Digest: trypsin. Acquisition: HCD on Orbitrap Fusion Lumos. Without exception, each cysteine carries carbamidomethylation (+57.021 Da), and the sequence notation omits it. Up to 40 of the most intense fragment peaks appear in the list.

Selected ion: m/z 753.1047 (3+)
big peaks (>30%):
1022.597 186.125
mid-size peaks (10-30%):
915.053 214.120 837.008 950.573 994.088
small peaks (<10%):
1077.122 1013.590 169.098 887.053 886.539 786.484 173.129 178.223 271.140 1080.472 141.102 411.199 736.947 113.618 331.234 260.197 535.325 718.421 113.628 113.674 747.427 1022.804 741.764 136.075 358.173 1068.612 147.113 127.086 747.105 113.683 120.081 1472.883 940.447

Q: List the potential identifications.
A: NVGSAGVTVVIIRDDLLGFALK (99%)

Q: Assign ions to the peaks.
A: 147.113 -> y_1, 260.197 -> y_2, 331.234 -> y_3, 535.325 -> y_5, 1472.883 -> y_13, 736.947 -> y_13++, 786.484 -> y_14++, 837.008 -> y_15++, 886.539 -> y_16++, 915.053 -> y_17++, 950.573 -> y_18++, 994.088 -> y_19++, 1022.597 -> y_20++, 214.120 -> b_2, 271.140 -> b_3, 358.173 -> b_4, 1013.590 -> y_20-H2O++, 411.199 -> b_5-H2O, 186.125 -> a_2, 747.105 -> p-H2O+++, 747.427 -> p-NH3+++, 120.081 -> immonium F

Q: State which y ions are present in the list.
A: y1, y2, y3, y5, y13, y14, y15, y16, y17, y18, y19 and y20.

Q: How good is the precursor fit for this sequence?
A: The theoretical value, m/z 753.1020, yields a relative error of +3.6 ppm.